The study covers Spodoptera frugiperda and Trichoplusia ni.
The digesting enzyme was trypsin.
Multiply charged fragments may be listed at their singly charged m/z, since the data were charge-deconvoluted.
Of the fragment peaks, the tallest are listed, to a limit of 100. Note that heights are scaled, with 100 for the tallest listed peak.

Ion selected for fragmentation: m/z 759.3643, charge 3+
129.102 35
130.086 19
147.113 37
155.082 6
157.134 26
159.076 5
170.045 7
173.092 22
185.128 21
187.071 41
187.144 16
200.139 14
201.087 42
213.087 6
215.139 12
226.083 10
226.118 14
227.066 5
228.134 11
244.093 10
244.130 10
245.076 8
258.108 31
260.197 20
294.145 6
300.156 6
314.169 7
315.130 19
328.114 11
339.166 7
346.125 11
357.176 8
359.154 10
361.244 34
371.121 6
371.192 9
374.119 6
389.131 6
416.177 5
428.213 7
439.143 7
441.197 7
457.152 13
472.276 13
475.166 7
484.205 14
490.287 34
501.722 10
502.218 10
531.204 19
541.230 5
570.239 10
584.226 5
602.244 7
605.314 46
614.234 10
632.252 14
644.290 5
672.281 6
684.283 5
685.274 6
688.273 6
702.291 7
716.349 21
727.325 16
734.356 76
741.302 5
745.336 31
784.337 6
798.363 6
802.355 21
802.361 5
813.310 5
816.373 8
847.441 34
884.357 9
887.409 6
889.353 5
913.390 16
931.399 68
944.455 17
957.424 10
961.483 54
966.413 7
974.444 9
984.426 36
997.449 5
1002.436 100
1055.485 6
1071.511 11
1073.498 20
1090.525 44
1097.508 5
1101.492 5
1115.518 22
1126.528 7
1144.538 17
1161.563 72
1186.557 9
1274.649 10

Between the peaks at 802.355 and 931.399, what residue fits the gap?
It works out to 129.044, which fits glutamate (E) (residue mass 129.043).

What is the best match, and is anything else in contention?
DKDGDTLGEAIAENLEDETIK 0.99

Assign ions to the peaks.
y1-H2O at 129.102, y1-NH3 at 130.086, y1 at 147.113, int AI-CO at 157.134, int GE-CO at 159.076, int EA-CO at 173.092, int AI at 185.128, int GE at 187.071, int TL-CO at 187.144, int NL-CO at 200.139, int EA at 201.087, int TL at 215.139, int EN-H2O at 226.083, b2-H2O at 226.118, int ED-H2O at 227.066, int NL at 228.134, int EN at 244.093, b2 at 244.130, int ED at 245.076, int GEA at 258.108, y2 at 260.197, int LGE at 300.156, int EAI at 314.169, int AEN at 315.130, int DET-H2O at 328.114, int ENL-H2O at 339.166, int DET at 346.125, int ENL at 357.176, b3 at 359.154, y3 at 361.244, int LGEA at 371.192, int EDE at 374.119, int DGDT at 389.131, b4 at 416.177, int IAEN at 428.213, y4-H2O at 472.276, int EDET at 475.166, y4 at 490.287, b10^2 at 501.722, b5 at 531.204, y5 at 605.314, b6 at 632.252, y6-H2O at 716.349, b7-H2O at 727.325, y6 at 734.356, b7 at 745.336, b8 at 802.355, y7 at 847.441, b9-H2O at 913.390, b9 at 931.399, y8-NH3 at 944.455, y8 at 961.483, a10 at 974.444, b10-H2O at 984.426, b10 at 1002.436, y9-NH3 at 1073.498, y9 at 1090.525, b11-H2O at 1097.508, b11 at 1115.518, y10-NH3 at 1144.538, y10 at 1161.563, b12 at 1186.557, y11 at 1274.649

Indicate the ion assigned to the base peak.
The ion at m/z 1002.436 is b10, corresponding to the first 10 residues (DKDGDTLGEA), charge 1+.

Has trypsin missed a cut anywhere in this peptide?
1: after K2.

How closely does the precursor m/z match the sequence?
Theoretical m/z = 759.3641, thus error = +0.3 ppm.